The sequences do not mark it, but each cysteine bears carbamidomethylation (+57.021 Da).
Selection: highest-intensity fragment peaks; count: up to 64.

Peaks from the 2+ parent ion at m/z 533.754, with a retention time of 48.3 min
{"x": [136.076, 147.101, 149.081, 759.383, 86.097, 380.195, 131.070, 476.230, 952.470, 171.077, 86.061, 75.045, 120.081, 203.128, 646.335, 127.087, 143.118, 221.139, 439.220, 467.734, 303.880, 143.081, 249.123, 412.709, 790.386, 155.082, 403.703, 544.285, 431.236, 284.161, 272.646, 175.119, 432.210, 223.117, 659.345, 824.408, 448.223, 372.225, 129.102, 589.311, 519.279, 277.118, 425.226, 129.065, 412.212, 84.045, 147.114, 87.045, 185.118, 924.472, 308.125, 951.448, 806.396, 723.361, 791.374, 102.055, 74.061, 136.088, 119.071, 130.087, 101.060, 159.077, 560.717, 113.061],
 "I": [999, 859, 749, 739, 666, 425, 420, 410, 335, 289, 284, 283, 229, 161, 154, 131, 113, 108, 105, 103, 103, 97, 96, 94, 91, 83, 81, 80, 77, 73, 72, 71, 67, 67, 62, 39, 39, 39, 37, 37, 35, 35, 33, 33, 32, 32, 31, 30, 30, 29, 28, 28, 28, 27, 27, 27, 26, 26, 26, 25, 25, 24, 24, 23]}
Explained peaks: [(175.119, "y1"), (476.230, "y4"), (589.311, "y5"), (646.335, "y6"), (759.383, "y7"), (380.195, "y7++"), (308.125, "b3"), (284.161, "internal P(ox)GL"), (86.097, "L/I immonium"), (136.076, "Y immonium")]
Suggested sequence: SGYP(ox)GLP(ox)GMR
Estimated probability: 75%
Next best: SGYP(ox)GLPGM(ox)R [10%]
Source protein: Collagen alpha-1(IX) chain (Col9a1, Q05722) | Location: 420-429 | Protein's organism: Mus musculus

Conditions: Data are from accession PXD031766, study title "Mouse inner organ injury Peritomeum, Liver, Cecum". The sample was obtained from Mus musculus. Sample details: strain: C57BL/6J; genotype: wild type; material: peritoneum; site: distant wound; treatment: surface matrix labeling with NHS-biotin and distant injury; time: 24 hours post injury; extract: streptavidin pulldown of biotin-labeled matrix. The protease here was trypsin. For these measurements the instrument was Q Exactive HF and fragmentation was done by HCD.